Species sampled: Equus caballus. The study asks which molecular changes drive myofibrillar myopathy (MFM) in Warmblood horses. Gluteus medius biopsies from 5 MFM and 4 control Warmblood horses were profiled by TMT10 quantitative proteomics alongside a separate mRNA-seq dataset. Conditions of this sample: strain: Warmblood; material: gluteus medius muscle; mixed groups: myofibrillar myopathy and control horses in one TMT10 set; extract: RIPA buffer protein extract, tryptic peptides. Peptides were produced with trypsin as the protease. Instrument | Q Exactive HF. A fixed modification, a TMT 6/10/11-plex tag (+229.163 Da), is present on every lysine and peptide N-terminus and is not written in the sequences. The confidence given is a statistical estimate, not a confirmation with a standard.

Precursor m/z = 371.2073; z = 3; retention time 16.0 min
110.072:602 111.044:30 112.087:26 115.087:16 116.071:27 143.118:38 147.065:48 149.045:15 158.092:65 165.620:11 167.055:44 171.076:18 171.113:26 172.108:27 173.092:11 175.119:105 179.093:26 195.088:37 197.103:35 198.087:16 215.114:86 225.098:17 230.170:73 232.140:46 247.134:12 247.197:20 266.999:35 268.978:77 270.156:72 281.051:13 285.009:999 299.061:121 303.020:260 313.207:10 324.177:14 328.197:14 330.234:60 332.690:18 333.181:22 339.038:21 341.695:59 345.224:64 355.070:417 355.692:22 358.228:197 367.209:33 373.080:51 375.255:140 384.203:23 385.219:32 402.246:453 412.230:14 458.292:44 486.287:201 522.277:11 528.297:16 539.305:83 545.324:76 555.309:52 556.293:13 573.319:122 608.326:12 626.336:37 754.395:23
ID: QQSHGLGR (0.99)
Molecular formula: C43[13C]4H79N16[15N]O14
Backbone bonds with an ion: 7 of 7
Protein: Solute carrier family 25 member 12 (SLC25A12, F6Z6J3)
Taxon: Equus caballus
Observed mass: 1110.600 Da
Order not fixed by the main ion series: none
What each peak is: y1 (175.119), y2 (232.140), y3 (345.224), y4 (402.246), y5 (539.305), y5 2+ (270.156), y6 (626.336), y7 (754.395), b1 (358.228), b2 (486.287), b3 (573.319), b4 2+ (355.692), b5 2+ (384.203), y1-NH3 (158.092), y2-NH3 (215.114), y3-NH3 (328.197), y4-NH3 (385.219), y5-NH3 (522.277), y6-H2O (608.326), b3-H2O (555.309), b3-NH3 (556.293), a1 (330.234), a2 (458.292), a3 (545.324), int GL-CO (143.118), int GL (171.113), int HG (195.088), int SH-CO (197.103), int SH (225.098), imm(H) (110.072), imm(R-NH3) (112.087), tag ion (230.170)